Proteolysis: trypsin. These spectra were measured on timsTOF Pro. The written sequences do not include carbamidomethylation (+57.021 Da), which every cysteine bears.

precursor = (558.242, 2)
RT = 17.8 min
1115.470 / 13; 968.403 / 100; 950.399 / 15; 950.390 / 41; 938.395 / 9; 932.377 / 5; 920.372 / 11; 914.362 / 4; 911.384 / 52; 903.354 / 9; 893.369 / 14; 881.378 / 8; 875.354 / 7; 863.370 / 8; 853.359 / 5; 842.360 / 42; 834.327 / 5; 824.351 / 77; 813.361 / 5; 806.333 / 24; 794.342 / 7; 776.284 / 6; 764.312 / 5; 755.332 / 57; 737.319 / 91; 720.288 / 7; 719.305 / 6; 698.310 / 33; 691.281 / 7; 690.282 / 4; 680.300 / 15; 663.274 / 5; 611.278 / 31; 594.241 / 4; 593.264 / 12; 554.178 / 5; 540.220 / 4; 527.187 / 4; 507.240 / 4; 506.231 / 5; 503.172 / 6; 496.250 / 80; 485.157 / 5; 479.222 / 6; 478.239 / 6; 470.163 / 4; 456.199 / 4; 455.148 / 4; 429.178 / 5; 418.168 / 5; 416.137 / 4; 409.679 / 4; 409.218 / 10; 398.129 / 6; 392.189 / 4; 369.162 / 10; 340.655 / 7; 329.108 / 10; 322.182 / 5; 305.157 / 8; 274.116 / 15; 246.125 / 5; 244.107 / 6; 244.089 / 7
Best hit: WSDGSSSSFR
Probability correct: 90%
Other possibilities: -
Formula: C47H66N14O18; Explained intensity: 33%; Source protein: C-type lectin domain-containing protein (A0A8D0DF46); Residues: 72-81; Precursor neutral mass: 1114.469 Da; Residues the ladder does not order: W1-S2, D3-S6, F9-R10
Identified fragments: {"246.125": "a_2", "274.116": "b_2", "305.157": "y_2-NH3", "322.182": "y_2", "392.189": "y_3-NH3", "409.218": "y_3", "456.199": "y_9-H2O++", "478.239": "y_4-H2O", "479.222": "y_4-NH3", "496.250": "y_4", "776.284": "b_8-H2O", "824.351": "y_8-H2O", "842.360": "y_8", "911.384": "y_9-H2O", "1115.470": "parent"}